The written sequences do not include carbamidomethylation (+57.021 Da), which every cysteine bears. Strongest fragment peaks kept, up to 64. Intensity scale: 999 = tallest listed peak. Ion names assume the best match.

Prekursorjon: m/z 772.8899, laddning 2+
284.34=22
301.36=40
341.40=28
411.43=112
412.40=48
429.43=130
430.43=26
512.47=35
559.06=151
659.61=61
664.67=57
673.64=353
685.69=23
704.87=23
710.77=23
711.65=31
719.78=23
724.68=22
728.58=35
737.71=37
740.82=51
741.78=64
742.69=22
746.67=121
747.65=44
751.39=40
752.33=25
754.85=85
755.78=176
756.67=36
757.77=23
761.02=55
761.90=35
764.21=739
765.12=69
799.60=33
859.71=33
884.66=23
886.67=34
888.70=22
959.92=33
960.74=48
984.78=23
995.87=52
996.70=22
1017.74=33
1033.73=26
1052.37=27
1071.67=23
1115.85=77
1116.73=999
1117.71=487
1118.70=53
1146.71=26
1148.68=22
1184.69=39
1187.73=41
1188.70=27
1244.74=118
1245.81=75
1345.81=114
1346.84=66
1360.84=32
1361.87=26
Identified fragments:
- 512.47: y4+
- 659.61: y5+
- 746.67: y6+
- 859.71: y7+
- 1116.73: y9+
- 559.06: y9++
- 1187.73: y10+
- 1345.81: y12+
- 673.64: y12++
- 301.36: b3+
- 429.43: b5+
- 799.60: b8+
- 886.67: b9+
- 1033.73: b10+
- 1148.68: b11+
- 1360.84: b13+
- 341.40: b4-NH3+
- 411.43: b5-H2O+
- 1244.74: y11+ or b12-NH3+
- 764.21: precursor-H2O++
- 747.65: y6+ 13C
- 1117.71: y9+ 13C
- 1188.70: y10+ 13C
- 1346.84: y12+ 13C
- 1361.87: b13+ 13C
Best match: AQTGAPCLSFDIVR(+10) [0.99]
PTMs: a heavy SILAC label on R14; Theoretical neutral mass: 1543.7692 Da; Precursor mass error: -2.6 ppm; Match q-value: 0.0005; From protein: Glutamate-rich WD repeat-containing protein 1 (GRWD1, Q9BQ67); Location: 60-73; Organism: Homo sapiens; Measured neutral mass: 1543.765 Da

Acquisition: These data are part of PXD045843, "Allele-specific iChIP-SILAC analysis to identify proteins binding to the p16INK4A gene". Biological source: Homo sapiens. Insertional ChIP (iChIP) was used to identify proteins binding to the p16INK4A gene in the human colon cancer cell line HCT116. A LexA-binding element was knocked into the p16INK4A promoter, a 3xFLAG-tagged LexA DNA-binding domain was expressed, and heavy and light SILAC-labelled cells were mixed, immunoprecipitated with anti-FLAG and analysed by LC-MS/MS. Conditions of this sample: strain: HCT116; material: cells; treatment: anti-FLAG immunoprecipitation (iChIP of p16INK4A locus). Protein cleavage by trypsin. MS2 spectra: CID, acquired on LTQ Orbitrap Velos. Fragments were measured at unit resolution, so match them within 0.5 m/z.